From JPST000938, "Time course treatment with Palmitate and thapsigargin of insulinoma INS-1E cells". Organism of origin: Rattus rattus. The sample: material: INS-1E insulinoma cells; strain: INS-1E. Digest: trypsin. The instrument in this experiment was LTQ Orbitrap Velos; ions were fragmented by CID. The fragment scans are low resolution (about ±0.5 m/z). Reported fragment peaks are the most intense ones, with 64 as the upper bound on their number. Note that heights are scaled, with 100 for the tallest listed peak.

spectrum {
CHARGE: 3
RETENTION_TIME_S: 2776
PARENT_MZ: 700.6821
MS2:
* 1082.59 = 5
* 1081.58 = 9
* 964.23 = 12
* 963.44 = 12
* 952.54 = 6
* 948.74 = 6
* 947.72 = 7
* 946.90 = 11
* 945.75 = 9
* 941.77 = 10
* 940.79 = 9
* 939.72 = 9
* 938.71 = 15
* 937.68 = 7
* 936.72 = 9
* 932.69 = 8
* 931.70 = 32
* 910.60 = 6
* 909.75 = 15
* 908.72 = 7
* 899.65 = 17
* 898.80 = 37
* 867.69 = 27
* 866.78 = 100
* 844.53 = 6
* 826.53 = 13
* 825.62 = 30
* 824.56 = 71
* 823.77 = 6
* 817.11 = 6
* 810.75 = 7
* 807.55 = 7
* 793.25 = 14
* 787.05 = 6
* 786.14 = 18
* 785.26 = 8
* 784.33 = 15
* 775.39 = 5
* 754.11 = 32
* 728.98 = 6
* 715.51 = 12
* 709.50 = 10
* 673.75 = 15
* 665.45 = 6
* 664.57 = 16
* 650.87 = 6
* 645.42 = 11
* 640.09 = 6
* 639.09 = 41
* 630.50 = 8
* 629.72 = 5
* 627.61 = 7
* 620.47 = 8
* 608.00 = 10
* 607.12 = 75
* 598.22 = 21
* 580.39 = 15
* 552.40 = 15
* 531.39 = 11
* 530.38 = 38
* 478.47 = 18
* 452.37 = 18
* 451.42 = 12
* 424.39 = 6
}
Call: (itraq8)-FQEDQEM(ox)ARDLIER
Probability: 99%
Matched intensity: 35%; Bond coverage: 10 of 13; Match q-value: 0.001; Measured neutral mass: 2099.024 Da; Order taken from the database: M7-R9
Peak annotations: [(424.39, "a1"), (452.37, "b1"), (530.38, "y4"), (531.39, "y4 M+1"), (552.40, "a2"), (580.39, "b2"), (639.09, "y10²⁺"), (645.42, "y5"), (709.50, "b3"), (786.14, "b10²⁺"), (824.56, "b4"), (825.62, "b4 M+1"), (898.80, "b12²⁺"), (952.54, "b5"), (963.44, "b13²⁺"), (1081.58, "b6"), (1082.59, "b6 M+1")]